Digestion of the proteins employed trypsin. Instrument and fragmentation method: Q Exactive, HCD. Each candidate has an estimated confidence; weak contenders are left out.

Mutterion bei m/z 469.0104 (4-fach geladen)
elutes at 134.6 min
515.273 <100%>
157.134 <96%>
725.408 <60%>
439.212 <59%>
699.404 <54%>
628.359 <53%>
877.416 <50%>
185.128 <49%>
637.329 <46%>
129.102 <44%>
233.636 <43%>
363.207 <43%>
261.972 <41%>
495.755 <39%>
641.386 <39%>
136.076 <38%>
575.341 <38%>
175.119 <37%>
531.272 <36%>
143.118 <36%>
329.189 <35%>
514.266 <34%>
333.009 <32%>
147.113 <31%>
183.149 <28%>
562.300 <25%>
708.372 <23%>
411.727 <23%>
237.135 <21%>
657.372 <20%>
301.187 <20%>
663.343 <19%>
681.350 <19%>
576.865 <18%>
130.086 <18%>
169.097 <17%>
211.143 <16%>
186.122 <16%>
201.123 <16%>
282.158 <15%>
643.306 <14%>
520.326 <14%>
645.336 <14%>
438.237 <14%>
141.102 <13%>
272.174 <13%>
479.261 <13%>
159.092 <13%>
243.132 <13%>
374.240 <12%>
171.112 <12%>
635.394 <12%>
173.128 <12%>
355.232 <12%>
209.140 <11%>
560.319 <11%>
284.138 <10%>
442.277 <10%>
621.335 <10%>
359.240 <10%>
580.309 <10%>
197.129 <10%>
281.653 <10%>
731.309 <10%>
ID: TKVDALAIAIGTSH[+57.0215]GAYK
Confidence: 0.35
Marked peaks: y1-H2O 129.102, y1-NH3 130.086, imm. Y 136.076, y1 147.113, int(IAIG) 355.232, y4 438.237, y8++ 439.212, b14+++ 479.261, y9++ 495.755, b5 515.273, y10++ 531.272, b6 628.359, b7 699.404, y8 877.416